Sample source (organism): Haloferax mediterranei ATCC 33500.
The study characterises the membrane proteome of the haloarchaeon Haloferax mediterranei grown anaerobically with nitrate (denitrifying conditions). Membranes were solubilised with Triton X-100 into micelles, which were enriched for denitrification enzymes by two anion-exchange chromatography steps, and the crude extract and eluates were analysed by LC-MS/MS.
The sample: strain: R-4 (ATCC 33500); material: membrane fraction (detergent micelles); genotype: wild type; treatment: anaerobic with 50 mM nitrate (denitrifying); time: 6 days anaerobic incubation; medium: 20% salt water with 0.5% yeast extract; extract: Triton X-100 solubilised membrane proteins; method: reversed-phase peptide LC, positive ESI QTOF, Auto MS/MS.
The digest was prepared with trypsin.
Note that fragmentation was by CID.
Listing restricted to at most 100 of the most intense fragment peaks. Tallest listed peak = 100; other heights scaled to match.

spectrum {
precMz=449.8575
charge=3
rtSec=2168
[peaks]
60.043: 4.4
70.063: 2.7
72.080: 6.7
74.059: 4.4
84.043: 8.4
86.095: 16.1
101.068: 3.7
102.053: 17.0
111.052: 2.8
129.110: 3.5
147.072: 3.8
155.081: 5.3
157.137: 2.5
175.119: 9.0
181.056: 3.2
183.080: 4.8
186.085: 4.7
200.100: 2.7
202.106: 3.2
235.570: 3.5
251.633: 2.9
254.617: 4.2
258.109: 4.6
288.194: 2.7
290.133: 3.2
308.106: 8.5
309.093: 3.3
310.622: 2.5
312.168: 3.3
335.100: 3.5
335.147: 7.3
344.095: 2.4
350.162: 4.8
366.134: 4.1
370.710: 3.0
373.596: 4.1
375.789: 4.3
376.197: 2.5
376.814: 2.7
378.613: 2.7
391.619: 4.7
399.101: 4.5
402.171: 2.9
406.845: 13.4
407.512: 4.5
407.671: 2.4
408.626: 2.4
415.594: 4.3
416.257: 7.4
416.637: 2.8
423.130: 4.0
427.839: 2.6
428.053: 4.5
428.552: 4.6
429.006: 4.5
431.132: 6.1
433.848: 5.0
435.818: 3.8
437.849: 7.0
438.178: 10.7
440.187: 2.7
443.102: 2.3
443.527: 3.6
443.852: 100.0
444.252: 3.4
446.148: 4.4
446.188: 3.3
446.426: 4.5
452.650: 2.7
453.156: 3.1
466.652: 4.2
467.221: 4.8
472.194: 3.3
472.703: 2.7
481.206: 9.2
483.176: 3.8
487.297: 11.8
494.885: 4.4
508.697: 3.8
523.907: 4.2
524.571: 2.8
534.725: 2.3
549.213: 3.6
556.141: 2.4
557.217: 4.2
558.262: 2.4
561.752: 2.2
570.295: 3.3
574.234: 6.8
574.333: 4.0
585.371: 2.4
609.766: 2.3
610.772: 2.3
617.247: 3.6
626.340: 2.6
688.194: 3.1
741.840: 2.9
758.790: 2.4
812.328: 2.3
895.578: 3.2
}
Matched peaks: 443.85 p-H2O+++; 102.05 a1; 86.10 immonium L/I; 487.30 y5; 481.21 y9++; 175.12 y1; 84.04 immonium E-H2O; 416.26 y4; 574.23 y11++; 258.11 b3; 574.33 y6; 472.19 y9-H2O++; 407.67 y8++; 609.77 y12++
Candidate: EAGEFDSSAGAIR and a calcium ion in place of two protons (+37.947 Da), position not fixed by the fragments - leaning, 70%
Measured neutral mass: 1346.551 Da